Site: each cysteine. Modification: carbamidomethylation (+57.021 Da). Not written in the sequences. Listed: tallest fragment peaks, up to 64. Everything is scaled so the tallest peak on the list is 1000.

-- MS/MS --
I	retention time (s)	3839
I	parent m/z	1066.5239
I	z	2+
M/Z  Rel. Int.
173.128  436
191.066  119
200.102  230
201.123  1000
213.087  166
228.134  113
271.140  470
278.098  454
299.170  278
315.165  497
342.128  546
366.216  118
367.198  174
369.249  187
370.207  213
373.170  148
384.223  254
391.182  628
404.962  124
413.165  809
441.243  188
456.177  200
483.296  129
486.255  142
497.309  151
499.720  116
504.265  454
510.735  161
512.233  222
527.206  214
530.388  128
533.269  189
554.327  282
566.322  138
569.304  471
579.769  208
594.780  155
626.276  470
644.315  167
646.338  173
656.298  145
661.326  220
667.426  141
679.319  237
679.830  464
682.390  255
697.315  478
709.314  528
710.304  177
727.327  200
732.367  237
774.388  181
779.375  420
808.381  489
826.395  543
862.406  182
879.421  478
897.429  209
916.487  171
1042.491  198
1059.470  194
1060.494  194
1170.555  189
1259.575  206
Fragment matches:
y2 +GD	191.066
y3 +S	278.098
y4 +L	391.182
y5 +I	504.265
y7 +AA	646.338
y8 +Q	774.388
b2 +SI	201.123
b3 +N	315.165
b7	727.327
b8 +V	826.395
b9 +A	897.429
b10 +Y	1060.494
b13 +GAA	1259.575
y4-18	373.170
y5-18	486.255
b7-18	709.314
b7-17	710.304
b8-18	808.381
b9-18	879.421
b10-18	1042.491
a2	173.128
internal-QA	200.102
internal-PD	213.087
internal-IN	228.134
internal-QAA	271.140
internal-AVQ	299.170
internal-PDE	342.128
internal-AAIL	369.249
internal-AAVQ	370.207
internal-QAAI	384.223
internal-PDEA	413.165
internal-PDEAV	512.233
Peptide: SINPDEAVAYGAAVQAAILSGD
Est. probability: 0.99
Molecular formula: C92H146N24O34
Monoisotopic mass: 2131.0433 Da
Precursor mass error: -4.7 ppm
Intensity explained: 61%
Bond coverage: 13 of 21
Taxon: Homo sapiens

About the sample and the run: The sample was prepared from Homo sapiens. Fragmented using HCD.